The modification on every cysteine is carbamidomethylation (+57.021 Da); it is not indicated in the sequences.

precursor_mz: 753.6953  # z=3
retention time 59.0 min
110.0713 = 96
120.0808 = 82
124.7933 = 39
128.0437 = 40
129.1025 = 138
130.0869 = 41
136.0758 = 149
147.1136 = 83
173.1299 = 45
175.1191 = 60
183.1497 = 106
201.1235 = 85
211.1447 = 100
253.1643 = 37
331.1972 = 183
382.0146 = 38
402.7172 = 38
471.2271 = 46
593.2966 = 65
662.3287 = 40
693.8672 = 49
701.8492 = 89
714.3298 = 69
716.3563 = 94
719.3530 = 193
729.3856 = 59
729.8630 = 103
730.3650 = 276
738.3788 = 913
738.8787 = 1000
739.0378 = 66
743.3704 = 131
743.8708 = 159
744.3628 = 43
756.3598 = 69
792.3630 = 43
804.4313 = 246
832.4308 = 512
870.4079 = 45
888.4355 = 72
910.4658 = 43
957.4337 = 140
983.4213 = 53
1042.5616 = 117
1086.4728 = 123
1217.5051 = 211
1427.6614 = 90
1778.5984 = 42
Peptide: YREVNGLPIMESNYFDPSK
Reliability: secure, 99%
Other possibilities: n/a
Molecular formula: C101H151N25O32S | Monoisotopic mass: 2258.0678 Da | Cleavages seen: 11 of 18 | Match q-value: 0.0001 | Protein's organism: Mus musculus | Precursor neutral mass: 2258.064 Da
Marked peaks: 147.1136 = y1+; 331.1972 = y3+; 593.2966 = y5+; 756.3598 = y6+; 870.4079 = y7+; 957.4337 = y8+; 1086.4728 = y9+; 1217.5051 = y10+; 1427.6614 = y12+; 714.3298 = y12++; 662.3287 = b5+; 719.3530 = b6+; 832.4308 = b7+; 1042.5616 = b9+; 129.1025 = y1-H2O+; 130.0869 = y1-NH3+; 743.3704 = b13-H2O++; 471.2271 = int PIME; 120.0808 = immonium F; 136.0758 = immonium Y; 743.8708 = b13-H2O++ M+1

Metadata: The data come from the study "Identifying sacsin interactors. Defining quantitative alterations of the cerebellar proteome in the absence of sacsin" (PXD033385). Organisms in this study: Homo sapiens and Mus musculus. Conditions of this sample: strain: C57BL/6; material: cerebellum; genotype: Sacs knockout; extract: whole tissue lysate (8 M urea); method: Orbitrap Exploris 480. Enzyme: trypsin. MS/MS fragmentation: HCD.